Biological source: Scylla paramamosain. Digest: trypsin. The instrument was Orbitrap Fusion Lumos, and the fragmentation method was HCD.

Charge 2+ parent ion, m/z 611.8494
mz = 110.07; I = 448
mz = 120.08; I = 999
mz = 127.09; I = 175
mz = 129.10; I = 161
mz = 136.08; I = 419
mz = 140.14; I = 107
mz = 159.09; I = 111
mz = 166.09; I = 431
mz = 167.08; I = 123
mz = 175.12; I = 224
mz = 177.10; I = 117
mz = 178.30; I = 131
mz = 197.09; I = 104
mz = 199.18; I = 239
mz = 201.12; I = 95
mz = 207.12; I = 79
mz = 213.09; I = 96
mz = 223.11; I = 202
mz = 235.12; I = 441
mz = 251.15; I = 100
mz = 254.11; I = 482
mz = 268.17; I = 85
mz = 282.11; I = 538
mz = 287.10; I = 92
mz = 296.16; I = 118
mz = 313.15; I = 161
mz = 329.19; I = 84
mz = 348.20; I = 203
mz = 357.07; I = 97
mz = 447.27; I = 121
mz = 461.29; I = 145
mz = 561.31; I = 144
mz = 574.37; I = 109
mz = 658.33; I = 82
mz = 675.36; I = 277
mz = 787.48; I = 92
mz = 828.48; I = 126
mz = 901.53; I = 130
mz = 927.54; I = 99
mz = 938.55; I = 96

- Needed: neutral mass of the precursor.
  Neutral mass: 1221.684 Da; formula: (m/z − 1.00728) × 2.

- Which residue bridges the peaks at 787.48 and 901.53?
  The separation is 114.05, consistent with asparagine (N) at residue mass 114.04.

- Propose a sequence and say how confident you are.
  LLPHIVNNVGF
Assignment confidence: 99%
Lower-ranked matches: none

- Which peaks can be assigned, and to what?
  - 166.09: y1+ +F
- 223.11: y2+ +G
- 461.29: b4+
- 574.37: b5+ +I
- 787.48: b7+ +VN
- 901.53: b8+ +N
- 199.18: a2+
- 348.20: internal-LPH
- 447.27: internal-PHIV
- 561.31: internal-PHIVN
- 675.36: internal-PHIVNN
- 110.07: Imm-H
- 120.08: Imm-F

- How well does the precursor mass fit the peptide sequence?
  Expected m/z 611.8508; deviation -2.2 ppm.

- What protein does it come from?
  60S acidic ribosomal protein P0 (O3P69_020150, A0AAW0TK62), residues 78 to 88 (not unique: other genes encoding it, 1).